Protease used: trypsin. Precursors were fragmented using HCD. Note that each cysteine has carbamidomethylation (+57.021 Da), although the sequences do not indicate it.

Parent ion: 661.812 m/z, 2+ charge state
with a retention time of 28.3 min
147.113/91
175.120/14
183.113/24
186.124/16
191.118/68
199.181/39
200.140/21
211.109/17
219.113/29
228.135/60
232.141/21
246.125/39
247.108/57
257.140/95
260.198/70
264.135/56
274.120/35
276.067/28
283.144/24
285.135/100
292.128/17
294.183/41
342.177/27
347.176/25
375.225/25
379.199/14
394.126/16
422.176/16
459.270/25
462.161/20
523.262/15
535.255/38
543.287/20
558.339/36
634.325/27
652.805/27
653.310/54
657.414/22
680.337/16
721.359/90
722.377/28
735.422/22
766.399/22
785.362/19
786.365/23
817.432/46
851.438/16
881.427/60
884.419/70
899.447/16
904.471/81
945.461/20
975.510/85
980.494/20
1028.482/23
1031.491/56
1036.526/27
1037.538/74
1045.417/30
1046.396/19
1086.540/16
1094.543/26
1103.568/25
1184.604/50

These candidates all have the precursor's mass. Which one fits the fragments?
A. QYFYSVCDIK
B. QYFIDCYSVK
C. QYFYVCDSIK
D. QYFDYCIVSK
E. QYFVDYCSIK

Candidate A. A count of matched b and y ions gives 9 for A, 4 for B, 6 for C, 4 for D and 6 for E.

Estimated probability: 99%
Labelled peaks:
147.113,y1
260.198,y2
375.225,y3
535.255,y4
634.325,y5
721.359,y6
884.419,y7
1031.491,y8
292.128,b2
274.120,b2-H2O
422.176,b3-NH3
1045.417,b8-H2O
1046.396,b8-NH3
264.135,a2
652.805,prec-H2O²⁺